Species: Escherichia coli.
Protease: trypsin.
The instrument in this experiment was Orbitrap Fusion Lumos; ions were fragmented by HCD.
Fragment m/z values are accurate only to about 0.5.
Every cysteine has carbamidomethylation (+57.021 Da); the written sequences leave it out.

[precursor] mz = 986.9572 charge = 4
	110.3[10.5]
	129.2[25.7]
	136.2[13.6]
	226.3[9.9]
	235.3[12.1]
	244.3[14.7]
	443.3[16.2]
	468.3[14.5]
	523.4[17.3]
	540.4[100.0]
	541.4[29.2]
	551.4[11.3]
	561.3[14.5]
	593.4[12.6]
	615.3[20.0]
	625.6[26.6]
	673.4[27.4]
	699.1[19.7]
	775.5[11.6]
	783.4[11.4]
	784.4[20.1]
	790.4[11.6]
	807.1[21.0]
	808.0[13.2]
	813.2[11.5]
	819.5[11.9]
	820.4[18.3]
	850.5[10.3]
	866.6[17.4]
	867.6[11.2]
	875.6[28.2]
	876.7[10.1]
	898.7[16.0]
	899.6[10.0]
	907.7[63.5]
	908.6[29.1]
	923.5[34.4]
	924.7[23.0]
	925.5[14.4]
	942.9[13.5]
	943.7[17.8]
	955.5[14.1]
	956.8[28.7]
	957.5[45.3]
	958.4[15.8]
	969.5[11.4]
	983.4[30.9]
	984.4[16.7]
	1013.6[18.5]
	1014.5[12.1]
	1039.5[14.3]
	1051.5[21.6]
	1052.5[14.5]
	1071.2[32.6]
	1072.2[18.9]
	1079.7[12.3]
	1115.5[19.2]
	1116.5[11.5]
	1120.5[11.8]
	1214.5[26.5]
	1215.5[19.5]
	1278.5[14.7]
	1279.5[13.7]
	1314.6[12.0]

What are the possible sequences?
TREGNDFYHEM[Oxidation]TDSNVIDKVSLVYGQM[Oxidation]NEPPGNR
Reliability: probable

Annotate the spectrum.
[(540.4, "y5"), (907.7, "b15²⁺"), (1071.2, "b18²⁺"), (983.4, "b8"), (541.4, "y5 13C"), (673.4, "b6"), (625.6, "b10²⁺"), (807.1, "b13²⁺"), (699.1, "b11²⁺"), (1115.5, "y10"), (1013.6, "b17²⁺"), (820.4, "b7"), (984.4, "b8 13C"), (443.3, "y4"), (1278.5, "y11"), (955.5, "a8"), (1279.5, "y11 13C"), (136.2, "Y immonium"), (1120.5, "b9"), (790.4, "b20³⁺"), (1116.5, "y10 13C"), (783.4, "y7"), (110.3, "H immonium"), (850.5, "b14²⁺ or y23³⁺")]